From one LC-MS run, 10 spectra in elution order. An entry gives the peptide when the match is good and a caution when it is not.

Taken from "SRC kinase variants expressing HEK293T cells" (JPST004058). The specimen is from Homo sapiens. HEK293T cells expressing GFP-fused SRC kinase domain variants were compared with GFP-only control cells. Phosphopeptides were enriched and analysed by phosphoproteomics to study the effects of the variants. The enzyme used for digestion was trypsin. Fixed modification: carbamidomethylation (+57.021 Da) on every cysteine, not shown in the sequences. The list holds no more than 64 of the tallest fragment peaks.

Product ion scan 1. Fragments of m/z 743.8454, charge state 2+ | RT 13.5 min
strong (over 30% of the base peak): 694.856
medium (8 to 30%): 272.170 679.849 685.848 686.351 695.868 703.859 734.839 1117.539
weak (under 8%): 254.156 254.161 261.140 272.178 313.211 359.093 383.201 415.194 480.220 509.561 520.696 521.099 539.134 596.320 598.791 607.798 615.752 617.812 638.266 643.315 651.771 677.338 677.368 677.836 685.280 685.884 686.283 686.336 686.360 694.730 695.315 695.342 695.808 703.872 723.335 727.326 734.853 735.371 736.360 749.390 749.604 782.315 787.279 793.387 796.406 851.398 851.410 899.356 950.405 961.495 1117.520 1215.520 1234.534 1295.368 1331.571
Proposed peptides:
* RPEGPGAQAPSS[+79.9663]PR (90%)
* RPEGPGAQAPS[+79.9663]SPR (5%)
Same sequence; the site is what is uncertain.
Modifications: phosphorylation on S12; Theoretical neutral mass: 1485.6726 Da; Observed mass: 1485.676 Da; Residues the ladder does not order: R1-P2, G4-P5, G6-Q8, A9-P10, S11-S12, P13-R14
Peak labels for the leading candidate: 272.170 (y2), 950.405 (y9), 254.161 (b2), 383.201 (b3), 793.387 (b8), 961.495 (b10), 1215.520 (b12), 596.320 (y6-H3PO4), 1117.539 (b12-H3PO4), 607.798 (b13-H3PO4++), 694.856 (parent-H3PO4++), 734.839 (parent-H2O++)

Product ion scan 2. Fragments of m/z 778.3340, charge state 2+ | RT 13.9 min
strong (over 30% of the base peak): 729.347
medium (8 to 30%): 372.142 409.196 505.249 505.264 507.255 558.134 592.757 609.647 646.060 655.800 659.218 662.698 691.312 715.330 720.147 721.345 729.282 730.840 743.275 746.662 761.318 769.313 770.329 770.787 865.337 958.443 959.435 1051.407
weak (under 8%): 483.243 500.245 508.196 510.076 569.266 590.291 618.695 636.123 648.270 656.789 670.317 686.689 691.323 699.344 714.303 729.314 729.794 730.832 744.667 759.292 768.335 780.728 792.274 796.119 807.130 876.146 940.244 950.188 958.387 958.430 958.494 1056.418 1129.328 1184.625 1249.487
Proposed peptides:
* GADQKPTS[+79.9663]ADCAVR (65%)
* GADQKPT[+79.9663]SADCAVR (25%)
Same sequence; the site is what is uncertain.
Observed mass: 1554.653 Da
Peak labels for the leading candidate: 505.249 (y4), 691.323 (y6), 1056.418 (y9), 592.757 (y10++), 656.789 (y11++), 714.303 (y12++), 500.245 (b5), 865.337 (b8), 1051.407 (b10), 958.443 (y9-H3PO4), 648.270 (y11-NH3++), 729.347 (parent-H3PO4++)

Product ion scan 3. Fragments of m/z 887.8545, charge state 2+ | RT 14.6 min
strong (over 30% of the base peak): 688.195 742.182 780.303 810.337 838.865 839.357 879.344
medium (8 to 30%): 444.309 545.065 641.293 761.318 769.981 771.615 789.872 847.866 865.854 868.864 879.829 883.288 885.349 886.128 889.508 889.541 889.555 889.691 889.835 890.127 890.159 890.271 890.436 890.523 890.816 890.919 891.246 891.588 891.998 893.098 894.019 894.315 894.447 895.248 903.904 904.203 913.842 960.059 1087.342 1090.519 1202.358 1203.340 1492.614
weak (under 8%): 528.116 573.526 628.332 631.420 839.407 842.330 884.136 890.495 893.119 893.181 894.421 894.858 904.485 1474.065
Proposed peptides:
* TNY[+79.9663]NDRY[+79.9663]DEIRR (90%)
Modifications: phosphorylation on Y3 and phosphorylation on Y7; Theoretical neutral mass: 1773.6873 Da; Observed mass: 1773.694 Da; Residues the ladder does not order: T1-N2, Y3-D5, R6-Y7, I10-R12
Peak labels: 444.309 (y3), 780.303 (y10++), 688.195 (b5), 1087.342 (b7), 1202.358 (b8), 838.865 (parent-H3PO4++), 879.344 (parent-NH3++)

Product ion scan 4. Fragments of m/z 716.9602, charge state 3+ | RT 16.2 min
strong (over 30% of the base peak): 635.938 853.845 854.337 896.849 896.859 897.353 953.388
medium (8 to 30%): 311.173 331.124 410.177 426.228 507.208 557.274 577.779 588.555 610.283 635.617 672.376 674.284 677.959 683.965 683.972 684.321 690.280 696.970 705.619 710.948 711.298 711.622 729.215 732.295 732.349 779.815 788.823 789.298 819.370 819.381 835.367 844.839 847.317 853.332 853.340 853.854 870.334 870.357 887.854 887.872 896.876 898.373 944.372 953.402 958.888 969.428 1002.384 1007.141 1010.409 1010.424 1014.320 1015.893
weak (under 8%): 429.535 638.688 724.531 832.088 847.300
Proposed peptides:
* ENISENDREY[+79.9663]SGDAQVDK (99%)
Modifications: phosphorylation on Y10; Theoretical neutral mass: 2147.8645 Da; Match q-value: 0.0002; Observed mass: 2147.859 Da; Residues the ladder does not order: N6-D7, R8-Y10, G12-V16, D17-K18
Peak labels: 732.349 (y7), 819.381 (y8), 674.284 (y11++), 788.823 (y13++), 853.340 (y14++), 896.859 (y15++), 953.402 (y16++), 635.938 (y16+++), 1010.424 (y17++), 944.372 (b16++), 779.815 (y13-H2O++), 844.839 (y14-NH3++), 887.854 (y15-H2O++), 710.948 (parent-H2O+++), 711.298 (parent-NH3+++), 331.124 (internal-SEN), 853.845 (y14++ isotope)

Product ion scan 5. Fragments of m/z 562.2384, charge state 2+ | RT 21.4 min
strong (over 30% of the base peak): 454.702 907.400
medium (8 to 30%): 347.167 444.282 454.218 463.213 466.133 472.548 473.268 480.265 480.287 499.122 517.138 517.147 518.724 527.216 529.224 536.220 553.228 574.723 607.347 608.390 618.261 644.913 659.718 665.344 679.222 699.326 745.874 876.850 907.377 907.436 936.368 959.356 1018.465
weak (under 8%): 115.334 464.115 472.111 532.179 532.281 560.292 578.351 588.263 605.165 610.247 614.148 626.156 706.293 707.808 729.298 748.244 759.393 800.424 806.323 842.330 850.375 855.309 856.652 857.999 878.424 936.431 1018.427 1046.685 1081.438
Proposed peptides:
* SEGY[+79.9663]YPISK (99%)
Modifications: phosphorylation on Y4; Theoretical neutral mass: 1122.4635 Da; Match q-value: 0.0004; Observed mass: 1122.462 Da; Residues the ladder does not order: P6-K9
Peak labels: 444.282 (y4), 607.347 (y5), 850.375 (y6), 907.400 (y7), 518.724 (y8++), 517.138 (b4), 1018.427 (y8-H2O), 499.122 (b4-H2O), 959.356 (b8-H2O), 553.228 (parent-H2O++)

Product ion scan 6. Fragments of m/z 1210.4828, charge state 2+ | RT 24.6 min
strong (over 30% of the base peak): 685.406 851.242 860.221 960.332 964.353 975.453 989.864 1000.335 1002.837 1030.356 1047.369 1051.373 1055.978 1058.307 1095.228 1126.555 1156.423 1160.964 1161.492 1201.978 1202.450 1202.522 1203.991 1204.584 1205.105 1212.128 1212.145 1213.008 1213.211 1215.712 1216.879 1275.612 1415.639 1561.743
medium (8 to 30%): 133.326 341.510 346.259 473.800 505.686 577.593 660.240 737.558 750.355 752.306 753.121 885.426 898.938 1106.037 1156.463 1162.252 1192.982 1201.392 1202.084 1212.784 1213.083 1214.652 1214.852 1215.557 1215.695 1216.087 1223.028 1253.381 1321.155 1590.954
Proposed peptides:
* MGS[+79.9663]DGESDQASATSSDEVQSPVR (60%)
* MGSDGES[+79.9663]DQASATSSDEVQSPVR (25%)
* MGSDGESDQAS[+79.9663]ATSSDEVQSPVR (5%)
Same sequence; the site is what is uncertain.
Observed mass: 2418.951 Da
Peak labels for the leading candidate: 685.406 (y6), 1204.584 (y11), 1275.612 (y12), 1561.743 (y15), 975.453 (y19++), 1058.307 (b10), 960.332 (b10-H3PO4), 1047.369 (b11-H3PO4), 1161.492 (parent-H3PO4++), 1201.978 (parent-NH3++)

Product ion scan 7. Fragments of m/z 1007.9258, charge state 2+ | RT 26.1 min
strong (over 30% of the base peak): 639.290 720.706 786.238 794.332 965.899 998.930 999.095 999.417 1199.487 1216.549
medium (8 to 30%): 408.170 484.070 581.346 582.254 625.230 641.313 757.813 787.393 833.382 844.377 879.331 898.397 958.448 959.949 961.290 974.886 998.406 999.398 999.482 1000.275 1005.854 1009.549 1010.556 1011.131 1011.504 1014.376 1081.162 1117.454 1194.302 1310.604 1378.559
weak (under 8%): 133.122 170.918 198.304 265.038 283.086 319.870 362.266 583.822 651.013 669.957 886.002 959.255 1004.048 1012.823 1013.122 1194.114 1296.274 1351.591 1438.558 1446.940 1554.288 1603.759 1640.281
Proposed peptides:
* EMIQHCVNANIDEAY[+79.9663]K (90%)
Modifications: phosphorylation on Y15; Theoretical neutral mass: 2013.8326 Da; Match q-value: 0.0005; Observed mass: 2013.837 Da; Residues the ladder does not order: E1-H5, N8-I11, D12-K16
Peak labels: 1117.454 (y9), 1216.549 (y10), 639.290 (b5), 898.397 (b7), 1310.604 (b11), 1199.487 (y10-NH3), 998.930 (parent-H2O++), 999.417 (parent-NH3++)

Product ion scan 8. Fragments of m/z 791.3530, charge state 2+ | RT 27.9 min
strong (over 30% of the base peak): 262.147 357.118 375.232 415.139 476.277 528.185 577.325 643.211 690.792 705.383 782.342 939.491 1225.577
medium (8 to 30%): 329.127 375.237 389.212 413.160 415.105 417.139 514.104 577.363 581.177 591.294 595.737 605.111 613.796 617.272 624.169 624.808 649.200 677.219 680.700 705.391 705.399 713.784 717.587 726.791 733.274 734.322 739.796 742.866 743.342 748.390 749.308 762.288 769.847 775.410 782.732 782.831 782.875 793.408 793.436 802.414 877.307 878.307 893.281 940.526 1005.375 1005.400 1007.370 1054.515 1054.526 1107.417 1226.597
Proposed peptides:
* LY[+79.9663]GNDFSQTTISR (99%)
Modifications: phosphorylation on Y2; Theoretical neutral mass: 1580.6872 Da; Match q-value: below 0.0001; Observed mass: 1580.691 Da; Residues the ladder does not order: L1-Y2, G3-N4, F6-S7, S12-R13
Peak labels: 262.147 (y2), 375.237 (y3), 476.277 (y4), 577.325 (y5), 705.391 (y6), 939.491 (y8), 1054.515 (y9), 1225.577 (y11), 357.118 (b2), 528.185 (b4), 643.211 (b5), 877.307 (b7), 1005.375 (b8), 775.410 (y7-NH3), 329.127 (a2), 782.342 (parent-H2O++), 782.831 (parent-NH3++)

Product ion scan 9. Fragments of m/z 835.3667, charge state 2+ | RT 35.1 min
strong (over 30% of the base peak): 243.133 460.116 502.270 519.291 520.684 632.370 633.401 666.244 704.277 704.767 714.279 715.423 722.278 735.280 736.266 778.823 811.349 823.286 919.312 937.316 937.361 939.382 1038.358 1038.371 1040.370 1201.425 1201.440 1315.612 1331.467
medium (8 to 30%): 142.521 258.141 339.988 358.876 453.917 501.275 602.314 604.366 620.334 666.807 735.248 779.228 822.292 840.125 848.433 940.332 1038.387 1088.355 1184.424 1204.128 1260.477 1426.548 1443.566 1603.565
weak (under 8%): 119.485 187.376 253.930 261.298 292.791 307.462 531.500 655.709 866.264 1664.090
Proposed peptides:
* LLLEYTDSSY[+79.9663]EEK (99%)
Modifications: phosphorylation on Y10; Theoretical neutral mass: 1668.7172 Da; Observed mass: 1668.719 Da; Residues the ladder does not order: L3-E4, S9-K13
Peak labels: 735.248 (y5), 822.292 (y6), 937.316 (y7), 1038.371 (y8), 1201.425 (y9), 1443.566 (y11), 722.278 (y11++), 778.823 (y12++), 632.370 (b5), 848.433 (b7), 258.141 (y2-H2O), 919.312 (y7-H2O), 1184.424 (y9-NH3), 1426.548 (y11-NH3), 604.366 (a5)

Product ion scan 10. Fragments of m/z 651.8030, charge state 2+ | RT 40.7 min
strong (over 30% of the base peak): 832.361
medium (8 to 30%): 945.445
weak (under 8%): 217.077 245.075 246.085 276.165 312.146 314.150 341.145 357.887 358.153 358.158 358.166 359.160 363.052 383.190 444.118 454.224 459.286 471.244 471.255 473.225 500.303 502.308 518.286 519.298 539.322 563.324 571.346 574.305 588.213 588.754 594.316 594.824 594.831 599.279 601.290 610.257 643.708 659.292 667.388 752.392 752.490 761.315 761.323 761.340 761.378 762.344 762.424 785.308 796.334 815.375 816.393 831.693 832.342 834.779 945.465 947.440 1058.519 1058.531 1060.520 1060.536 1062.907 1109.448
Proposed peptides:
* DELIAY[+79.9663]ELTR (99%)
Modifications: phosphorylation on Y6; Theoretical neutral mass: 1301.5904 Da; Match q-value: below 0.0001; Observed mass: 1301.591 Da; Residues the ladder does not order: D1-E2, E7-L8, T9-R10
Peak labels: 276.165 (y2), 518.286 (y4), 761.323 (y5), 832.361 (y6), 945.445 (y7), 473.225 (y7++), 1058.531 (y8), 245.075 (b2), 358.158 (b3), 471.244 (b4), 785.308 (b6), 444.118 (internal-AY[+79.9663]E)